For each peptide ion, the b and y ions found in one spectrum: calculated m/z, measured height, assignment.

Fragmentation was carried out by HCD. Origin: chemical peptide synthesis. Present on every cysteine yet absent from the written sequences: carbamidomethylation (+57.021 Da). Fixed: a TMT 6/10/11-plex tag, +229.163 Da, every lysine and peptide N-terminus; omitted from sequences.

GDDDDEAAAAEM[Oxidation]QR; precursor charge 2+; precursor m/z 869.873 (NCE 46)
175.119,59 = y1; 287.192,14 = b1;
303.178,22 = y2; 402.219,36 = b2;
517.246,43 = b3; 632.273,46 = b4;
650.293,2 = y5; 747.299,100 = b5;
876.342,80 = b6; 947.379,53 = b7;
1018.416,38 = b8; 1089.453,24 = b9;
1160.490,9 = b10; 1289.533,3 = b11

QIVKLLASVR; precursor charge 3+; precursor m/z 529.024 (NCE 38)
175.119,100 = y1; 274.187,6 = y2;
358.229,36 = b1; 361.219,6 = y3;
432.257,11 = y4; 464.323,52 = b4(2+);
471.313,20 = b2; 508.345,12 = y7(2+);
520.865,73 = b5(2+); 545.341,15 = y5;
557.879,24 = y8(2+); 570.381,8 = b3;
577.407,49 = b6(2+); 612.926,56 = b7(2+);
614.421,43 = y9(2+); 656.442,83 = b8(2+);
658.425,10 = y6; 705.976,26 = b9(2+);
1015.683,2 = y7; 1114.751,2 = y8

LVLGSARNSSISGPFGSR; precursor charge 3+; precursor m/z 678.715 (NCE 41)
175.119,84 = y1; 262.151,9 = y2;
282.150,7 = y5(2+); 319.172,22 = y3;
343.254,100 = b1; 442.323,82 = b2;
463.803,23 = b7(2+); 466.241,10 = y4;
520.824,6 = b8(2+); 555.407,46 = b3;
563.294,26 = y5; 564.340,5 = b9(2+);
607.856,42 = b10(2+); 612.428,39 = b4;
620.315,50 = y6; 632.823,6 = y12(2+);
664.398,17 = b11(2+); 668.342,8 = y13(2+);
699.460,38 = b5; 707.347,91 = y7;
707.914,26 = b12(2+); 736.425,79 = b13(2+);
740.369,16 = y15(2+); 770.497,21 = b6;
784.952,6 = b14(2+); 796.911,27 = y16(2+);
820.431,29 = y8; 846.445,36 = y17(2+);
858.486,13 = b15(2+); 886.996,7 = b16(2+);
907.463,28 = y9; 930.512,18 = b17(2+);
994.495,29 = y10; 1108.538,25 = y11

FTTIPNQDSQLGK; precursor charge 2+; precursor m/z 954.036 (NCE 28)
377.239,10 = b1; 433.297,10 = y2;
478.286,10 = b2; 579.334,30 = b3;
692.418,90 = b4; 761.472,30 = y5;
1146.599,10 = b8; 1215.653,100 = y9

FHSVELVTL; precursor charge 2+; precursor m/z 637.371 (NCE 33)
132.102,2 = y1; 233.150,19 = y2;
332.218,1 = y3; 350.703,8 = b4(2+);
377.239,1 = b1; 415.224,100 = b5(2+);
471.766,59 = b6(2+); 514.298,4 = b2;
521.300,6 = b7(2+); 571.824,3 = b8(2+);
601.330,5 = b3; 700.398,5 = b4;
829.441,17 = b5; 942.525,14 = b6;
1041.593,6 = b7

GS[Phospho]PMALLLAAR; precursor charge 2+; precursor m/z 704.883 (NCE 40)
175.119,63 = y1; 246.156,8 = y2;
287.192,36 = b1; 454.190,18 = b2;
543.361,22 = y5; 682.283,5 = b4;
727.482,10 = y7; 753.320,17 = b5;
858.523,4 = y8; 866.404,11 = b6;
955.576,100 = y9; 979.489,6 = b7;
1163.610,2 = b9